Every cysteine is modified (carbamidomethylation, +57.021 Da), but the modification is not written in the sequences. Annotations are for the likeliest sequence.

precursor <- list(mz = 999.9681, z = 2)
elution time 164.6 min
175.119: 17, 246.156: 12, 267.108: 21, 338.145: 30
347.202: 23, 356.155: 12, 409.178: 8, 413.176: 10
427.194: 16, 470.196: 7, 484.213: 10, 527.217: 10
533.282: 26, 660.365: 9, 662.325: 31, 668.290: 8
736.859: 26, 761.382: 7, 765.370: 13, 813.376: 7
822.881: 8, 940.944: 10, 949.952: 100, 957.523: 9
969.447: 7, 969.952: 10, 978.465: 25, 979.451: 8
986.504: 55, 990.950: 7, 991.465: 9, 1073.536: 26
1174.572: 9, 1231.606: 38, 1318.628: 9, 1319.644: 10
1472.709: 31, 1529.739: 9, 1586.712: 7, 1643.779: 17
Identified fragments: 175.119 = y1, 246.156 = y2, 267.108 = b3-H2O, 338.145 = b4-H2O, 347.202 = y3, 356.155 = b4, 413.176 = b5, 427.194 = internal-PSAGGG, 470.196 = b6, 527.217 = b7, 533.282 = y4, 662.325 = y5, 736.859 = y14++, 765.370 = y15++, 940.944 = y20-H2O++, 949.952 = y20++, 986.504 = y8, 1073.536 = y9, 1174.572 = y10, 1231.606 = y11, 1318.628 = y12, 1472.709 = y14, 1529.739 = y15, 1643.779 = y17
ID: [Carbamyl]-GPSAGGGPGSGTSPQVEWTAR - near certain
Modifications: carbamylation on the N-terminus
Error: +1.3 ppm
Protein match: Myosin-14 (MYH14, Q7Z406)
Location: 33-53

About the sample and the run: The sample was sourced from Homo sapiens. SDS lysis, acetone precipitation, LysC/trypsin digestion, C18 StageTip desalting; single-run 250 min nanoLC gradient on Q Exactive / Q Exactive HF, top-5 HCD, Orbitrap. Recorded for this sample: material: primary fallopian tube epithelial cells. Protease used: trypsin. Fragmentation | HCD.